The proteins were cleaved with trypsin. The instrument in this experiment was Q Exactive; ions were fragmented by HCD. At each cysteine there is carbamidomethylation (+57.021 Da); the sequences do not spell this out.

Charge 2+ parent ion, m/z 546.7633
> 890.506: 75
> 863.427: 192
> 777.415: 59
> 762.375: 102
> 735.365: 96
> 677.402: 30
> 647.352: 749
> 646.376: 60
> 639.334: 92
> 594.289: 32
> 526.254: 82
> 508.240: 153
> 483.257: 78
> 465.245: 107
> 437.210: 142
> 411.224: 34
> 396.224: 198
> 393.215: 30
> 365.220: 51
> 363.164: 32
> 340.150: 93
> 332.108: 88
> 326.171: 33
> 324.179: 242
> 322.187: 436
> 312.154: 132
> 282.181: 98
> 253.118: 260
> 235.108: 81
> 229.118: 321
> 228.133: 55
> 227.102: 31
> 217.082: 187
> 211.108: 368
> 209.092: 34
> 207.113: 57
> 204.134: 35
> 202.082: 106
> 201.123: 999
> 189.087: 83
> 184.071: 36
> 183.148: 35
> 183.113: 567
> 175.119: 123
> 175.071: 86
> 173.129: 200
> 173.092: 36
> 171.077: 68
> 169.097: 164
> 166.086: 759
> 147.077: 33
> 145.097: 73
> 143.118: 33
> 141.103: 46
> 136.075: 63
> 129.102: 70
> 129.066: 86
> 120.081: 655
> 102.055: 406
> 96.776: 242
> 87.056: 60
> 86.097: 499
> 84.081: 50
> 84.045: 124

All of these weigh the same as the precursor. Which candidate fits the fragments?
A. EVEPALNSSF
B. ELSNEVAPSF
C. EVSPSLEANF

Candidate A: EVEPALNSSF.

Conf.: secure, 99%
What each peak is: 84.045 is immonium E-H2O | 86.097 is immonium L/I | 87.056 is immonium N | 102.055 is a1 | 120.081 is immonium F | 141.103 is int(PA-CO) | 147.077 is int(SS-CO) | 166.086 is y1 | 169.097 is int(PA) | 175.071 is int(SS) | 184.071 is int(NS-H2O) | 201.123 is a2 | 202.082 is int(NS) | 209.092 is int(EP-H2O) | 211.108 is b2-H2O | 227.102 is int(EP) | 228.133 is int(LN) | 229.118 is b2 | 235.108 is y2-H2O | 253.118 is y2 | 282.181 is int(PAL) | 326.171 is int(VEP) | 340.150 is y3 | 396.224 is int(PALN) | 411.224 is int(EPAL) | 483.257 is int(PALNS) | 508.240 is b5-H2O | 526.254 is b5 | 639.334 is b6 | 735.365 is y7